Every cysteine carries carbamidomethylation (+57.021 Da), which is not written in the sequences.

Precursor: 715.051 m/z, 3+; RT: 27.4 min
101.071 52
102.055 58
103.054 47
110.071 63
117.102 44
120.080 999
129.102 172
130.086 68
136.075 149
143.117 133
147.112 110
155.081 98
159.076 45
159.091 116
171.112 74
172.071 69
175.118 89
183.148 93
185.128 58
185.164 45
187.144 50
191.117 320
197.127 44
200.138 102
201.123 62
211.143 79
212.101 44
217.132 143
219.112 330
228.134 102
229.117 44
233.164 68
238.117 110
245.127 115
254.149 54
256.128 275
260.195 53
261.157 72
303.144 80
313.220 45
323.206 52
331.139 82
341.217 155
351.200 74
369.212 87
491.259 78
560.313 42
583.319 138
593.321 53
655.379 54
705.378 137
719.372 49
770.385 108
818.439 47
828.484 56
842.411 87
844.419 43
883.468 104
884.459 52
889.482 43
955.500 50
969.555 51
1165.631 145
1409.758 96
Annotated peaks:
m/z 147.112: y1 +K
m/z 491.259: y4 +TGW
m/z 842.411: y7 +HVD
m/z 955.500: y8 +L
m/z 1165.631: y10 +PL
m/z 583.319: y10 2+
m/z 1409.758: y12 +PF
m/z 705.378: y12 2+
m/z 889.482: y16 2+
m/z 593.321: y16 3+
m/z 219.112: b2 +AF
m/z 129.102: y1-H2O
m/z 130.086: y1-NH3
m/z 191.117: a2
m/z 155.081: internal PG
m/z 159.076: internal GT
m/z 183.148: internal LP-CO
m/z 211.143: internal LP
m/z 217.132: internal FP-CO
m/z 238.117: internal PGT-H2O
m/z 245.127: internal FP
m/z 256.128: internal PGT
m/z 369.212: internal PGTL
m/z 110.071: imm(H)
m/z 120.080: imm(F)
m/z 159.091: imm(W)
Ranked matches:
- AFFPGTLPFPLLHVDTGWK (strong, 90%)
Mods: none
Elemental formula: C107H151N23O24
Bonds covered: 8 of 18
Measured neutral mass: 2142.131 Da

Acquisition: Enzymatic digestion was performed using trypsin. For these measurements the instrument was Q Exactive HF and fragmentation was done by HCD.